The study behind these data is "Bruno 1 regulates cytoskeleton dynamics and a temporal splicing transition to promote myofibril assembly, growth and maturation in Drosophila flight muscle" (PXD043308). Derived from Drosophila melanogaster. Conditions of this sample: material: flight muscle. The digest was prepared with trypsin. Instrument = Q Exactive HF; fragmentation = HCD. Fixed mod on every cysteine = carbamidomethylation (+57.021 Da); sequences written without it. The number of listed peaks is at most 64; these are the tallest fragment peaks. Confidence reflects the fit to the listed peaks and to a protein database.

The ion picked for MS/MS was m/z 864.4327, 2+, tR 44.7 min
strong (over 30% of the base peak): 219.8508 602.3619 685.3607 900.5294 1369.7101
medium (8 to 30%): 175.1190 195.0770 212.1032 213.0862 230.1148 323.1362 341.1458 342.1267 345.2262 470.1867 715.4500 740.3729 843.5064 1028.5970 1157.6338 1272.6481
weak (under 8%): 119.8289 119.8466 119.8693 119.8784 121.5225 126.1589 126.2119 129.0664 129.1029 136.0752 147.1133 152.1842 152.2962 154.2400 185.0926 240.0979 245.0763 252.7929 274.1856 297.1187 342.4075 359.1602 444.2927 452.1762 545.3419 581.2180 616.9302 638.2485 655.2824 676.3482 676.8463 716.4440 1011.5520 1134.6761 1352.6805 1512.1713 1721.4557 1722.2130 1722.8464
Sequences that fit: {"ETQPDEQGQLGTVAVR": 0.99}
PTMs: none
Mass error: +1.3 ppm
Share of listed intensity explained: 76%
Backbone bonds with an ion: 13 of 15
Neutral mass: 1726.851 Da
Fragment matches: 175.1190 y1, 212.1032 TQ-H2O internal, 213.0862 b2-H2O, 230.1148 TQ internal, 245.0763 DE internal, 274.1856 y2, 341.1458 b3-H2O, 342.1267 b3-NH3, 345.2262 y3, 359.1602 b3, 444.2927 y4, 470.1867 QPDE internal, 545.3419 y5, 602.3619 y6, 676.3482 y13-H2O^2+, 676.8463 y13-NH3^2+, 685.3607 y13^2+, 715.4500 y7, 740.3729 y14-H2O^2+, 843.5064 y8, 900.5294 y9, 1011.5520 y10-NH3, 1028.5970 y10, 1157.6338 y11, 1272.6481 y12, 1352.6805 y13-NH3, 1369.7101 y13